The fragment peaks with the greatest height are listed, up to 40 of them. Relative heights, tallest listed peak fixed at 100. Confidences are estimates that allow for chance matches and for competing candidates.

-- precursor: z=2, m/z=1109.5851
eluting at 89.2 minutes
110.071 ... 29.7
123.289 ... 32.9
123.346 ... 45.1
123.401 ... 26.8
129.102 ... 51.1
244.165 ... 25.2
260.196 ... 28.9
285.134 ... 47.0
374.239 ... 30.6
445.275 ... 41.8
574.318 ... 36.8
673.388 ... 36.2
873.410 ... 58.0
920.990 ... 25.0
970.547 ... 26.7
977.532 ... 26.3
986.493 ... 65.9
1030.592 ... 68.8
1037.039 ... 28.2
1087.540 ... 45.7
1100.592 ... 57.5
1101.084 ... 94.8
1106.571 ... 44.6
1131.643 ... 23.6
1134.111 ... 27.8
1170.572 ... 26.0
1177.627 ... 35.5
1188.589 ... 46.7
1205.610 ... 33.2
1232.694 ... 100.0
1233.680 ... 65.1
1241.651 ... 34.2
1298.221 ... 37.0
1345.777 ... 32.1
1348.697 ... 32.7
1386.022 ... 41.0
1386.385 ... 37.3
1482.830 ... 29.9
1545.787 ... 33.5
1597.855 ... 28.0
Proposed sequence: YTIGSVDHITTPFIVEANLK (confidence 99%)
Chemical formula: C102H160N24O31; Share of listed intensity explained: 62%; Cleavages seen: 13 of 19
Fragment matches: y11 1232.69, precursor-NH3^2 1101.08, y9 1030.59, b9 986.49, b8 873.41, precursor-H2O^2 1100.59, y1-H2O 129.10, b11 1188.59, b10 1087.54, y4 445.28, y5 574.32, y6 673.39, b14 1545.79, y12 1345.78, y3 374.24, y13 1482.83, immonium H 110.07, y2 260.20, y14 1597.86, y18^2 977.53, b11-H2O 1170.57, y17^2 920.99, y10 1131.64

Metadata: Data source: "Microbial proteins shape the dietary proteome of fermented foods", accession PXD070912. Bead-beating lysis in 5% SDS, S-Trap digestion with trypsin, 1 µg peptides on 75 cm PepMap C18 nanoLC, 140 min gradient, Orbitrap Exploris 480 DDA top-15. Conditions of this sample: material: tempeh; extract: SDS lysate, S-Trap tryptic peptides. Cleaved with trypsin. Fragmentation: HCD; instrument: Orbitrap Exploris 480.